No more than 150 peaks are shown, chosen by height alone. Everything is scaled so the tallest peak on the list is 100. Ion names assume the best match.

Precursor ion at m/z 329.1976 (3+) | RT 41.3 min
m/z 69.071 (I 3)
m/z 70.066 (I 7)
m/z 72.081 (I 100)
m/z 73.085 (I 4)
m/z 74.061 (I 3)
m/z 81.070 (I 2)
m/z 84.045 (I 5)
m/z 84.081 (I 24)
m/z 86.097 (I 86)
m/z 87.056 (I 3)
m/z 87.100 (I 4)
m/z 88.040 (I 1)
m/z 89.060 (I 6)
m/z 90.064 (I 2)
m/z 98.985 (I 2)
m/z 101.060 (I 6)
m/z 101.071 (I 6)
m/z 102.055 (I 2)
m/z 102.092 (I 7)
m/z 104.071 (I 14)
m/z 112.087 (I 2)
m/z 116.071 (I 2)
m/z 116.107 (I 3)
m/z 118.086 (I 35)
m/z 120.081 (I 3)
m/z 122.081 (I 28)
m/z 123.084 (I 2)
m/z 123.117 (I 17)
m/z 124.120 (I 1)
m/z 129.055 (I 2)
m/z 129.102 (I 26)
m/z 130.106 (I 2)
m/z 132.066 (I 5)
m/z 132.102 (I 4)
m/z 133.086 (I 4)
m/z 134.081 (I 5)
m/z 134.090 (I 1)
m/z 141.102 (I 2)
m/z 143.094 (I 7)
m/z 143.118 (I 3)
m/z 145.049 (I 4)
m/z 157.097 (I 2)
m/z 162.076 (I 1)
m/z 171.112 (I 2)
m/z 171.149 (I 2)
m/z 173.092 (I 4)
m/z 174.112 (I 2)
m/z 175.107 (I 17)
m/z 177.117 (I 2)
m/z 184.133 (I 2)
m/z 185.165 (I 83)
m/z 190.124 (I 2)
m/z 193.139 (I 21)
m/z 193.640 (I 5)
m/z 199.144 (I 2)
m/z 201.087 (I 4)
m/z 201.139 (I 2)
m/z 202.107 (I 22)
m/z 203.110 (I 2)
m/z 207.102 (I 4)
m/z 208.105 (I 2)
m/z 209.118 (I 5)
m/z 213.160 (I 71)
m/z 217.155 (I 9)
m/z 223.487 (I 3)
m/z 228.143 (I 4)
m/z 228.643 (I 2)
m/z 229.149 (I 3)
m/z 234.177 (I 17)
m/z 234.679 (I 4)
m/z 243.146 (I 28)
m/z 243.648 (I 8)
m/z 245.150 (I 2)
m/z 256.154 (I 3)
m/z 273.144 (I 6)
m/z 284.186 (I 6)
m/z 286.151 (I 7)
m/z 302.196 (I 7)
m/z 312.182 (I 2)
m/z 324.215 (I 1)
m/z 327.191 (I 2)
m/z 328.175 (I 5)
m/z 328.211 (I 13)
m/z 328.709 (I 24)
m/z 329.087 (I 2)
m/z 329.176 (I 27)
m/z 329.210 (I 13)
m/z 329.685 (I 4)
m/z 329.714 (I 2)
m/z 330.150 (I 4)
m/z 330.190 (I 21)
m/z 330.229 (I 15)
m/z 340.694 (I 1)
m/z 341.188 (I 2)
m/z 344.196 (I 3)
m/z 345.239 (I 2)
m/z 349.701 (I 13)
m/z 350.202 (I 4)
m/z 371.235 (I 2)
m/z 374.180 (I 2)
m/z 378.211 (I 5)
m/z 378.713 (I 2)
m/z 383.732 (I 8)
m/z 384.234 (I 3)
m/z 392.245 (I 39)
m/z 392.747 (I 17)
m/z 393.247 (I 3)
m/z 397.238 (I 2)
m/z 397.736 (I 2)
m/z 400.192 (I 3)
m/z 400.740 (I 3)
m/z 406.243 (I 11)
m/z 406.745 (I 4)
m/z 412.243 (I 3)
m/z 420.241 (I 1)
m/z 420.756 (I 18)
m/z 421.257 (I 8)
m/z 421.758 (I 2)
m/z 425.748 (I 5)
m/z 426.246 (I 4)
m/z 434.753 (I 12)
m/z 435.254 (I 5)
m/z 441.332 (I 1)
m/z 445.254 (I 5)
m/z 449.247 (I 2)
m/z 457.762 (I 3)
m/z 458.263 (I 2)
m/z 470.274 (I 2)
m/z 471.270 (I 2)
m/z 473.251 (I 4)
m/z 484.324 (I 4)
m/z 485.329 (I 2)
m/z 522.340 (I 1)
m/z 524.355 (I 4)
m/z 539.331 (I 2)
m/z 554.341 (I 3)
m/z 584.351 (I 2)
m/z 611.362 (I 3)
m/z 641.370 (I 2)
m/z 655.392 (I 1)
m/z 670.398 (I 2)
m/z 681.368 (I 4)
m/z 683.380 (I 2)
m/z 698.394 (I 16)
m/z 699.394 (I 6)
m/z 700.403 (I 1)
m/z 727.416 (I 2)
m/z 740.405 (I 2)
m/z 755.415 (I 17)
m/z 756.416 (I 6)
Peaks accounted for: 118.09 y1 +V | 175.11 y2 +G | 584.35 b5 | 641.37 b6 +G | 698.39 b7 +G | 349.70 b7^2 | 406.24 b8^2 +L | 434.75 b9^2 +G | 157.10 y2-H2O | 420.24 y9-H2O^2 | 312.18 b6-H2O^2 | 681.37 b7-NH3 | 340.69 b7-H2O^2 | 341.19 b7-NH3^2 | 397.24 b8-H2O^2 | 425.75 b9-H2O^2 | 670.40 a7 | 384.23 int. RLGG | 72.08 V immonium | 84.05 E-H2O immonium | 84.08 K-NH3 immonium | 86.10 L/I immonium | 102.06 E immonium | 112.09 R-NH3 immonium | 73.09 V immonium M+1 | 87.10 L/I immonium M+1 | 350.20 b7^2 M+1 | 406.75 b8^2 M+1 | 426.25 b9-H2O^2 M+1 | 435.25 b9^2 M+1 | 699.39 b7 M+1 | 700.40 b7 M+2
Suggested sequence: KERLGGGLGV (99%)
Monoisotopic mass: 984.5716 Da | Precursor mass error: -0.7 ppm | Share of listed intensity explained: 31% | Backbone bonds with an ion: 5 of 9 | From protein: Mediator of RNA polymerase II transcription subunit 4 (MED4, Q9NPJ6) | Precursor neutral mass: 984.571 Da

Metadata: The sample derives from Homo sapiens. Sample details: strain: HMy2.C1R transfected with HLA-B*40:02; material: B lymphoblastoid cells; extract: HLA class I-bound peptides (W6/32 immunoaffinity, acid elution). Take into account that no protease digestion was applied to these peptides. Peptides were fragmented with HCD and the spectra were recorded on Q Exactive.